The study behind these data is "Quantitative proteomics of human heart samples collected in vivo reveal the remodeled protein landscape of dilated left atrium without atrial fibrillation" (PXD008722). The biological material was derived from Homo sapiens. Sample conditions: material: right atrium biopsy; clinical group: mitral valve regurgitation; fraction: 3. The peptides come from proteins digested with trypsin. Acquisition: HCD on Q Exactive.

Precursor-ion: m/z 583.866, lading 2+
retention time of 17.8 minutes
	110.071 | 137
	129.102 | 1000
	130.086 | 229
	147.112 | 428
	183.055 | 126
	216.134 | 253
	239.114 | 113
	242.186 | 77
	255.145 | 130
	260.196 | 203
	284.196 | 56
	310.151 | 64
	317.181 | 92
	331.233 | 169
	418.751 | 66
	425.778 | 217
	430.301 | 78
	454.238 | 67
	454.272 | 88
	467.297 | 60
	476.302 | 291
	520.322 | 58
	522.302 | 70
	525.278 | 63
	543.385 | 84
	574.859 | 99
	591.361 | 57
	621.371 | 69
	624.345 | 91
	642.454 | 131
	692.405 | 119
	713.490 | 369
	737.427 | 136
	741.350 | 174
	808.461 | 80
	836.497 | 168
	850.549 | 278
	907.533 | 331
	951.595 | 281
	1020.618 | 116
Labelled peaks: y1 147.112, y2 260.196, y3 331.233, y4 430.301, y5 543.385, y6 642.454, y7 713.490, y8 850.549, y8^2+ 425.778, y9 951.595, y9^2+ 476.302, b2 216.134, b3 317.181, b4 454.238, b5 525.278, b6 624.345, b7 737.427, b8 836.497, b8^2+ 418.751, b9 907.533, b9^2+ 454.272, b10 1020.618, y1-H2O 129.102, y1-NH3 130.086, y2-H2O 242.186, y9-H2O^2+ 467.297, p-H2O^2+ 574.859, int(TH) 239.114, int(AVL) 284.196, int(THA) 310.151, imm. H 110.071
Candidates, best first:
1. SKTHAVLVALK (prob. 0.99)
Modifications: none | Elemental formula: C53H95N15O14 | Theoretical neutral mass: 1165.7183 Da | Share of listed intensity explained: 87% | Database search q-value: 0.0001 | Protein: Proteasome subunit alpha type-1 (PSMA1, P25786) | Residues: 40-50 | Protein's organism: Homo sapiens | Observed mass: 1165.717 Da